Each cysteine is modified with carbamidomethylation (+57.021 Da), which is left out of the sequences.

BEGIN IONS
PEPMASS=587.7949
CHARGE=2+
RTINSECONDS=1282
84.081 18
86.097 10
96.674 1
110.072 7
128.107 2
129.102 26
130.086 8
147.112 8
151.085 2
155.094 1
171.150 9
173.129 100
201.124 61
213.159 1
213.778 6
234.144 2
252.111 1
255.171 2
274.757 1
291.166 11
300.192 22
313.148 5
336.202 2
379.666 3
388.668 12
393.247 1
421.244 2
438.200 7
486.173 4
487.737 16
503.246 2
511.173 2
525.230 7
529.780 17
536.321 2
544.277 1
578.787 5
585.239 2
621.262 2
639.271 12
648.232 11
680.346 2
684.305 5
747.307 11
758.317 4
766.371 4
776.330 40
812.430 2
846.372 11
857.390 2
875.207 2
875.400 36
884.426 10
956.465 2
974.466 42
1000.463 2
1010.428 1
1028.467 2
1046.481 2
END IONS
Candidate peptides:
1) SIVVHNPDGSK, carrying a sodium ion in place of a proton (+21.982 Da) at an undetermined site 90%
Source protein: Superoxide dismutase copper/zinc binding domain-containing protein (DPMN_117744, A0A9D4JL19)
Protein positions: 223-233
Observed mass: 1173.575 Da
Matched peaks:
y1 +K	147.11
y2 +S	234.14
y3 +G	291.17
y5 +PD[Cation:Na]	525.23
y6 +N	639.27
y7 +H	776.33
y7^2	388.67
y8 +V	875.40
y8^2	438.20
y9 +V	974.47
y9^2	487.74
y10^2 +I	544.28
b2 +SI	201.12
b3 +V	300.19
b5 +VH	536.32
b8 +NPD[Cation:Na]	884.43
b10 +GS	1028.47
y1-18	129.10
y1-17	130.09
y6-18	621.26
y7-18	758.32
y7-18^2	379.67
y8-18	857.39
y9-18	956.47
a2	173.13
prec-18^2	578.79
int(IV)	213.16
int(HN)	252.11
int(VVH)	336.20
int(HNPD[Cation:Na])	486.17
imm K-17	84.08
imm L/I	86.10
imm H	110.07

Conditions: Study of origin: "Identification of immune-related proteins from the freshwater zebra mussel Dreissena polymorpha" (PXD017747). Organism(s): Dreissena polymorpha. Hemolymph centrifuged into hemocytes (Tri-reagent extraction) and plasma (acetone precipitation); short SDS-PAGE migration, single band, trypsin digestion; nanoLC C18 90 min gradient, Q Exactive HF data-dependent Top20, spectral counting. The peptides result from digestion with trypsin. Run on Q Exactive HF.